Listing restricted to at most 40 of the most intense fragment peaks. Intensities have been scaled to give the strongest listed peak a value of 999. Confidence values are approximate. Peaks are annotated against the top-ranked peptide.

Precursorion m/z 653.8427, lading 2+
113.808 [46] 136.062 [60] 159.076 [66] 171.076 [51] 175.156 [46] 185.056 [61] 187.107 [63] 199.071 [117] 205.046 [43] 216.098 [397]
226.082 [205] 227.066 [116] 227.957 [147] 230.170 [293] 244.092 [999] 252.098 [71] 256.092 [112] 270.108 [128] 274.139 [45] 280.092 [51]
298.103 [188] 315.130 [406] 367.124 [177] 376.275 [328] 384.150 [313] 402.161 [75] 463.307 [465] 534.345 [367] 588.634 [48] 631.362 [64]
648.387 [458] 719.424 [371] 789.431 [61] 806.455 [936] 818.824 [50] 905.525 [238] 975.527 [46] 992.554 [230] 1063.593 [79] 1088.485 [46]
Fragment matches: AS internal = 159.08; SV internal = 187.11; a2 = 216.10; b2-H2O = 226.08; b2-NH3 = 227.07; tag ion = 230.17; b2 = 244.09; SVS internal = 274.14; b3-NH3 = 298.10; b3 = 315.13; y1 = 376.28; b4-H2O = 384.15; b4 = 402.16; y2 = 463.31; y3 = 534.35; y4-NH3 = 631.36; y4 = 648.39; y5 = 719.42; y6-NH3 = 789.43; y6 = 806.46; y7 = 905.53; y8-NH3 = 975.53; y8 = 992.55; y9 = 1063.59
Interpretation: NEASVSANASK[+229.1629] (99%)
Elemental formula: C50[13C]4H92N15[15N]O21; Matched intensity: 84%; Cleavages seen: 9 of 10; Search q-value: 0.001; Protein: Glycylpeptide N-tetradecanoyltransferase (Nmt, O61613); Protein positions: 60-70; Measured neutral mass: 1305.671 Da

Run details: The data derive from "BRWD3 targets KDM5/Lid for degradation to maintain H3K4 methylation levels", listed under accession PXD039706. The sample was obtained from Drosophila melanogaster. The sample: material: embryos; time: 18-24 h after egg laying; extract: anti-HA immunoprecipitation; mixed conditions: BRWD3-HA IP and Oregon-R control IP, 3 replicates each. The peptides result from digestion with trypsin. Instrument used: Orbitrap Fusion. Fragmentation used: HCD.